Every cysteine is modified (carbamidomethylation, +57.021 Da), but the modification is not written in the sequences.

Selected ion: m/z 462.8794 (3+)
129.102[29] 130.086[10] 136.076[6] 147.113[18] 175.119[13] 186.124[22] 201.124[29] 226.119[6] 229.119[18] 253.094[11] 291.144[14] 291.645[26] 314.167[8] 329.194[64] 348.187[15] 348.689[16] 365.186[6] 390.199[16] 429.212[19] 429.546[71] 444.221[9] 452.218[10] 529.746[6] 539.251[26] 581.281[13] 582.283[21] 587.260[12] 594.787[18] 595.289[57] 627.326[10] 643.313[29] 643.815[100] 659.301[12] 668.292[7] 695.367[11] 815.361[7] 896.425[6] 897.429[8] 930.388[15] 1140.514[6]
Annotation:
y1 +K 147.113
y3 +SM 365.186
y4 +S 452.218
y5 +S 539.251
y6 +E 668.292
y7 +F 815.361
y8 +D 930.388
y9^2 +K 529.746
y10^2 +D 587.260
y1-H2O 129.102
y1-NH3 130.086
a2 186.124
Top candidate: NVDKDFESSSMK, 0.99
Mods: none
Precursor mass error: +2.2 ppm
Bond coverage: 9 of 11
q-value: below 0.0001
Order not fixed by the main ion series: N1-V2, S10-M11

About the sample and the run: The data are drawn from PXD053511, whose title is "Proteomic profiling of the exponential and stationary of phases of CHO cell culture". Species of origin: Cricetulus griseus. Sample details: strain: CHO-K1GS (non-antibody producing); material: cell pellet; medium: CD FortiCHO with 4 mM L-glutamine; treatment: cycloheximide before harvest; dose: 100 µg/ml for 5 min; time: 96 h (exponential phase). Protease: trypsin. MS2 spectra: HCD, acquired on Orbitrap Eclipse.